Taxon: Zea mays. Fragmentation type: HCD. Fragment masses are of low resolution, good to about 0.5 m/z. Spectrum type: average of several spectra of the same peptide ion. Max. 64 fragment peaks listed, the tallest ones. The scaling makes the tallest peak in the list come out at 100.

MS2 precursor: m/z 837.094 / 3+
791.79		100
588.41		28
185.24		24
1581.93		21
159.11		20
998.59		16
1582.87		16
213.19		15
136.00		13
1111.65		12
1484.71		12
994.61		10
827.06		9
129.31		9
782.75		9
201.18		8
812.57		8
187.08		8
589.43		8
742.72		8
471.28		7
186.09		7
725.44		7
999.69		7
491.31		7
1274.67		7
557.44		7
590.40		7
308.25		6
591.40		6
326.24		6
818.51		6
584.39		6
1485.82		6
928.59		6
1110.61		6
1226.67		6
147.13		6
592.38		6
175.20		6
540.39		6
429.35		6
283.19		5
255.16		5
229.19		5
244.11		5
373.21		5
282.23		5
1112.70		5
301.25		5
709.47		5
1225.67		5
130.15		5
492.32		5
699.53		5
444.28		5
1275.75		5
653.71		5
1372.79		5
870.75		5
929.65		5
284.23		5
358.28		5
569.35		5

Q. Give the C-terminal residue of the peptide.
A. Lysine [K].

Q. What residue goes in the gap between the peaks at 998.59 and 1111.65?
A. The peaks are 113.06 apart, matching leucine or isoleucine (L/I) with residue mass 113.08.

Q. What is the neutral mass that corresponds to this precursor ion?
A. 2508.260 Da. Working: subtract the proton mass 1.00728 from the m/z, then multiply by 3.

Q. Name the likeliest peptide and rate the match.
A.
* IVEGWNASAPPLYLWSHPGWTK (prob. 99%)

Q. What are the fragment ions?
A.
* 147.13 = y1
* 491.31 = y4
* 588.41 = y5
* 725.44 = y6
* 812.57 = y7
* 998.59 = y8
* 1111.65 = y9
* 1274.67 = y10
* 1484.71 = y12
* 1581.93 = y13
* 791.79 = y13++
* 827.06 = y14++
* 870.75 = y15++
* 213.19 = b2
* 699.53 = b6
* 928.59 = b9
* 129.31 = y1-H2O
* 782.75 = y13-H2O++
* 185.24 = a2
* 136.00 = imm Y
* 159.11 = imm W
* 589.43 = y5 isotope
* 999.69 = y8 isotope
* 1112.70 = y9 isotope
* 1275.75 = y10 isotope
* 1485.82 = y12 isotope
* 1582.87 = y13 isotope